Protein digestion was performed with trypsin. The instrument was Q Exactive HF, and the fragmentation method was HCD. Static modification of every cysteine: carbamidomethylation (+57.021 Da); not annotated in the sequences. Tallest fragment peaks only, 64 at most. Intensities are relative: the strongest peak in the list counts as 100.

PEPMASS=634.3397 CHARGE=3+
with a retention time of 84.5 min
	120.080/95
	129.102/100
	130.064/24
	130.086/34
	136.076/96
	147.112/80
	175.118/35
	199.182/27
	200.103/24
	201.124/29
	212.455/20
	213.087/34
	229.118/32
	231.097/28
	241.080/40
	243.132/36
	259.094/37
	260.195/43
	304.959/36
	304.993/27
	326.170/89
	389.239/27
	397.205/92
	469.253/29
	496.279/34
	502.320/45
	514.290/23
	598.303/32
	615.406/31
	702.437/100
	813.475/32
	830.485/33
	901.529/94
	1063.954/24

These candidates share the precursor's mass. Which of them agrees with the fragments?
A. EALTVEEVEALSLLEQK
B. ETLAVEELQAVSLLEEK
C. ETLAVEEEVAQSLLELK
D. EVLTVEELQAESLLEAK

Option: C; peptide: ETLAVEEEVAQSLLELK.

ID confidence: very high
Fragment annotation:
| m/z | ion |
|---|---|
| 129.10 | y1-H2O |
| 702.44 | y6 |
| 901.53 | y8 |
| 397.21 | b4-H2O |
| 326.17 | b3-H2O |
| 147.11 | y1 |
| 502.32 | y4 |
| 260.20 | y2 |
| 241.08 | int EE-H2O |
| 259.09 | int EE |
| 243.13 | int LE |
| 496.28 | b5-H2O |
| 213.09 | b2-H2O |
| 130.09 | y1-NH3 |
| 830.49 | y7 |
| 229.12 | int VE |
| 813.48 | y7-NH3 |
| 615.41 | y5 |
| 201.12 | int SL |
| 231.10 | b2 |
| 389.24 | y3 |
| 200.10 | int AQ |
| 514.29 | b5 |